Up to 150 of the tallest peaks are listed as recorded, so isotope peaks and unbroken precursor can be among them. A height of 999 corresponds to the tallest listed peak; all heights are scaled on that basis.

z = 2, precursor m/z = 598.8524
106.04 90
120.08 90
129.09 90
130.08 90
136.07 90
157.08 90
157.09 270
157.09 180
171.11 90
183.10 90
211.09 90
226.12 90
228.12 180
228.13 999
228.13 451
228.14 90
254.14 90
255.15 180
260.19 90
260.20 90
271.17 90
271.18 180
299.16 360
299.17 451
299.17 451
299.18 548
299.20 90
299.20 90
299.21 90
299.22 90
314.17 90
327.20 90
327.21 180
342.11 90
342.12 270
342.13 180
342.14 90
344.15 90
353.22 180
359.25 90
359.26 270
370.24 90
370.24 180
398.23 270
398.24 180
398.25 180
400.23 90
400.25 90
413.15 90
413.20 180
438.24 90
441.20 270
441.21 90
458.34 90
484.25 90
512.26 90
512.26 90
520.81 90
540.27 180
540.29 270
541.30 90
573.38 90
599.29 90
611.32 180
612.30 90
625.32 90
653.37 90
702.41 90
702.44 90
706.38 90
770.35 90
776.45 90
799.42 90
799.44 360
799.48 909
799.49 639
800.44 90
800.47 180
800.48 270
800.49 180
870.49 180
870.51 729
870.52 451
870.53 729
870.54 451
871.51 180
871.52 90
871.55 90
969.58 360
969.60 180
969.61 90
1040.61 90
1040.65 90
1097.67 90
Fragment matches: 228.13 (b3) | 260.20 (y2) | 299.21 (a4) | 327.20 (b4) | 359.26 (y3) | 370.24 (a5) | 398.24 (b5) | 400.23 (y7++) | 458.34 (y4) | 520.81 (y10++) | 702.41 (y6) | 799.44 (y7) | 870.49 (y8) | 1040.61 (y10)
Possible identities:
1) VGAVAPEDVVIK	probable
Chemical formula: C54H93N13O17
Precursor mass error: +7.5 ppm
Explained intensity: 13%
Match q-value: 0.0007
Protein: 60S acidic ribosomal protein P0 (CHLRE_12g520500v5, A8J5Z0)
Protein positions: 121-132
Observed mass: 1195.690 Da
Stretches of unproven order: V1-G2, E7-D8, I11-K12

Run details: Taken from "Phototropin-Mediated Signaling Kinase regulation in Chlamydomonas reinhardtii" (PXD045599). Sample from Chlamydomonas reinhardtii. Protein cleavage by trypsin. Spectrometer: TripleTOF 5600.